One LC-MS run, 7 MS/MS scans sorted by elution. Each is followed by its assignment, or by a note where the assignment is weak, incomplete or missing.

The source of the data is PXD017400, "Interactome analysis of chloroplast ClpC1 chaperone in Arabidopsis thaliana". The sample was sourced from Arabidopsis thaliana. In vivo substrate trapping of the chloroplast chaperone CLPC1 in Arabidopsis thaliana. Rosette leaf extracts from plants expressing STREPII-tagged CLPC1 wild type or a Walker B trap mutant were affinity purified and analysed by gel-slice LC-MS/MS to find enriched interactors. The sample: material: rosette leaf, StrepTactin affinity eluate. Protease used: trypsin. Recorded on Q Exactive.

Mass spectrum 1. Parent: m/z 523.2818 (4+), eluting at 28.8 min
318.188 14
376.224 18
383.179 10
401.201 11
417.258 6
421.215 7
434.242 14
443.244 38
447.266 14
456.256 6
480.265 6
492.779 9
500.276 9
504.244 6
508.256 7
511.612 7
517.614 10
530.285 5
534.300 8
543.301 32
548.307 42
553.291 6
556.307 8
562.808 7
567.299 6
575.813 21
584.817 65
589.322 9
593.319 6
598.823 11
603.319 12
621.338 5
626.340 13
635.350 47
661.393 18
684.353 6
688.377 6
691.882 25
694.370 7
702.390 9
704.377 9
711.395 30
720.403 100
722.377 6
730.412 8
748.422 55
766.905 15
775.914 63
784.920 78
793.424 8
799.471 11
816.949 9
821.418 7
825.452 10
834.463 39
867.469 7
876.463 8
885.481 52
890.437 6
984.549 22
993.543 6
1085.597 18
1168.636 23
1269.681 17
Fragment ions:
| m/z | ion |
|---|---|
| 584.817 | y11-H2O++ |
| 748.422 | y7 |
| 885.481 | y8 |
| 548.307 | y5 |
| 443.244 | y8++ |
| 543.301 | y10++ |
| 1168.636 | y11-H2O |
| 984.549 | y9 |
| 661.393 | y6 |
| 1085.597 | y10 |
| 376.224 | y3 |
| 434.242 | y8-H2O++ |
| 603.319 | b5 |
| 492.779 | y9++ |
| 534.300 | y10-H2O++ |
| 730.412 | y7-H2O |
| 867.469 | y8-H2O |
| 417.258 | b4 |
Rank 1: FGIVE[Carbamidomethyl]GLMTTVHSITATQK
How sure: 0.40
Also possible: FGIVEGLM[Carbamidomethyl]TTVHSITATQK (prob. 0.30)

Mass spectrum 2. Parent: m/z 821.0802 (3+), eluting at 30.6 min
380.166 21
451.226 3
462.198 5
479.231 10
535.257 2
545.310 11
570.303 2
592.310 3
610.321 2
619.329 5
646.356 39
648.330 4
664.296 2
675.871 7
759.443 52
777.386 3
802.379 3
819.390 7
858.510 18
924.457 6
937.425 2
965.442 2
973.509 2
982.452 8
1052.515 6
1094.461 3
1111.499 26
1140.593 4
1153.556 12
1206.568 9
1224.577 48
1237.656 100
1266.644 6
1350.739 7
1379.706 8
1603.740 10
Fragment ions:
| m/z | ion |
|---|---|
| 1237.656 | y12 |
| 759.443 | y7 |
| 1224.577 | b11 |
| 646.356 | y6 |
| 1111.499 | b10 |
| 858.510 | y8 |
| 545.310 | y5 |
| 1603.740 | b15 |
| 479.231 | int(PD[Dehydrated]GQV) |
| 1206.568 | b11-H2O |
| 982.452 | b9 |
| 675.871 | y13++ |
| 1350.739 | y13 |
| 819.390 | b8 |
| 619.329 | y12++ |
| 1140.593 | y11 |
| 802.379 | b15++ |
| 592.310 | int(PD[Dehydrated]GQVI) |
| 1094.461 | b10-NH3 |
| 535.257 | int(EKNY) |
| 965.442 | b9-NH3 |
| 610.321 | y12-H2O++ |
Rank 1: SSSSVEKNYELPD[Dehydrated]GQVITIGAER
How sure: 0.40

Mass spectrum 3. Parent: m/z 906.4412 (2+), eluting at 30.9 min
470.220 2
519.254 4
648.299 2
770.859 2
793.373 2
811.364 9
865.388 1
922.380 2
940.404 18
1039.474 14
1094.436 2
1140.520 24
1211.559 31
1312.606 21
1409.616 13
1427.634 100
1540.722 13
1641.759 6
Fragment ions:
| m/z | ion |
|---|---|
| 1427.634 | y12 |
| 1211.559 | y10 |
| 1140.520 | y9 |
| 1312.606 | y11 |
| 940.404 | y7 |
| 1039.474 | y8 |
| 1540.722 | y13 |
| 1409.616 | y12-H2O |
| 811.364 | y6 |
| 1641.759 | y14 |
| 519.254 | y4 |
| 648.299 | y5 |
| 770.859 | y13++ |
Rank 1: GITIN[Deamidated]TATVEYETENR
How sure: 0.99
Cleavages seen: 11 of 15

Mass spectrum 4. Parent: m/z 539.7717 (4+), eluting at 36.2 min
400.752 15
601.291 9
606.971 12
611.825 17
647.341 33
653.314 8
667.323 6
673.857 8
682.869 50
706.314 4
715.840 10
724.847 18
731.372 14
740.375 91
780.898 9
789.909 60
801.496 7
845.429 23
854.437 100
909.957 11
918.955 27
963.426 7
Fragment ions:
| m/z | ion |
|---|---|
| 854.437 | y15++ |
| 740.375 | y13++ |
| 789.909 | y14++ |
| 682.869 | y12++ |
| 647.341 | y11++ |
| 918.955 | y16++ |
| 845.429 | y15-H2O++ |
| 611.825 | y10++ |
| 731.372 | y13-H2O++ |
| 909.957 | y16-H2O++ |
| 780.898 | y14-H2O++ |
| 673.857 | y12-H2O++ |
Rank 1: TFAEEVN[Deamidated]AAFRDSAEKELK
How sure: 0.90
Cleavages seen: 7 of 18

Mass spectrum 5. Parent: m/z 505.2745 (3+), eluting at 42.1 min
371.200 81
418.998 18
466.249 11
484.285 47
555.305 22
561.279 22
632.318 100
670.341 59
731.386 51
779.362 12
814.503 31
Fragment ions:
| m/z | ion |
|---|---|
| 632.318 | y5 |
| 670.341 | b6 |
| 731.386 | y6 |
| 561.279 | y4 |
Rank 1: [Carbamidomethyl]-VVDLADIVANNWK
How sure: 0.70

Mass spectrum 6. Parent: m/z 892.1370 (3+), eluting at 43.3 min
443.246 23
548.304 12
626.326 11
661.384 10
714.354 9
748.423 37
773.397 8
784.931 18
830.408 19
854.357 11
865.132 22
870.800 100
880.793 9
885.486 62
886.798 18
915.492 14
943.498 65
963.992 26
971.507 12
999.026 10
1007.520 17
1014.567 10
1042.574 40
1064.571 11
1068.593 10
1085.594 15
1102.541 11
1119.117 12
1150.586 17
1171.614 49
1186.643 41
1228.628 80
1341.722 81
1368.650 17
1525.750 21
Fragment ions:
| m/z | ion |
|---|---|
| 870.800 | parent-CH4SO+++ |
| 1341.722 | b12 |
| 1228.628 | b11 |
| 943.498 | b8 |
| 885.486 | y8 |
| 1171.614 | b10 |
| 1186.643 | y11 |
| 1042.574 | b9 |
| 748.423 | y7 |
| 963.992 | b17++ |
| 443.246 | y8++ |
| 830.408 | b7 |
| 1007.520 | b18++ |
| 1085.594 | y10 |
| 548.304 | y5 |
| 626.326 | b5 |
| 661.384 | y6 |
| 773.397 | b6 |
Rank 1: [Formyl]-VINDRFGIVEGLM[Oxidation]TTVHSITATQK
How sure: 0.85
Cleavages seen: 14 of 23

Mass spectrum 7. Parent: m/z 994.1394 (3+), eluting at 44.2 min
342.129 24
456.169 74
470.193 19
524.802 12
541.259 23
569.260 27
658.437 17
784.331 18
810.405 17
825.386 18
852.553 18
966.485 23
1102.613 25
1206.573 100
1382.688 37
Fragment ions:
| m/z | ion |
|---|---|
| 1206.573 | y22++ |
| 456.169 | b4 |
| 1382.688 | y12 |
| 569.260 | b5 |
| 342.129 | int(PED) |
| 966.485 | y8 |
| 810.405 | y6 |
Rank 1: NPEDIPWGEAGADFVVESTGVFTDK[Carbamidomethyl]DK
How sure: 0.25
Also possible: NPEDIPWGEAGADFVVESTGVFTD[Carbamidomethyl]KDK (prob. 0.05); NPEDIPWGEAGADFVVESTGVFTDKD[Carbamidomethyl]K (prob. 0.05)